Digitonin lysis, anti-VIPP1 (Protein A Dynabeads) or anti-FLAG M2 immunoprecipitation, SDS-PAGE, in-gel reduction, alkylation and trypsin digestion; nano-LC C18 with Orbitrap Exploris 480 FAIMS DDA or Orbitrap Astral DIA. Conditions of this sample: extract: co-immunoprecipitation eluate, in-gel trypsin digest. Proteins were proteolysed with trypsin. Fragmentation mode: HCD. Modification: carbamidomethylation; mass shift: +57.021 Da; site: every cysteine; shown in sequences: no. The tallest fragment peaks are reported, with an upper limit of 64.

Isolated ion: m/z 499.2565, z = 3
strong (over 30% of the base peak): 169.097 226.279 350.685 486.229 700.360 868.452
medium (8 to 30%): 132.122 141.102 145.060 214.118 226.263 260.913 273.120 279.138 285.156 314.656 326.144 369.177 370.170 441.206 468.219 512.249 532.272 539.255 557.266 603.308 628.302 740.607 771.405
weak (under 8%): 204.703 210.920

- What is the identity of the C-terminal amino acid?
  Lysine [K].

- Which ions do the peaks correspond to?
  y8 at 700.360 | y8²⁺ at 350.685 | y10 at 868.452 | internal AP at 169.097 | b7 at 486.229 | internal AP-CO at 141.102 | y7 at 603.308 | b8 at 557.266 | b7-H2O at 468.219 | b9 at 628.302 | b8-H2O at 539.255 | internal AAA at 214.118 | y6 at 532.272 | internal PAAE at 369.177 | b2 at 145.060 | b4 at 273.120 | y9 at 771.405 | internal AAAA at 285.156 | b5-H2O at 326.144

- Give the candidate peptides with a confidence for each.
  * SGGAAAAAAPAPAAEAGGK	99%

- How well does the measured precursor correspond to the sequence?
  The calculated value is m/z 499.2548, and the resulting error is +3.3 ppm.

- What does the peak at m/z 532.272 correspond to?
  mz=532.272; ion=y6; description=the last 6 residues (AEAGGK), charge 1+

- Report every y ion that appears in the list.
  y6, y7, y8, y9 and y10.

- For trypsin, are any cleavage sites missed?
  Zero missed sites.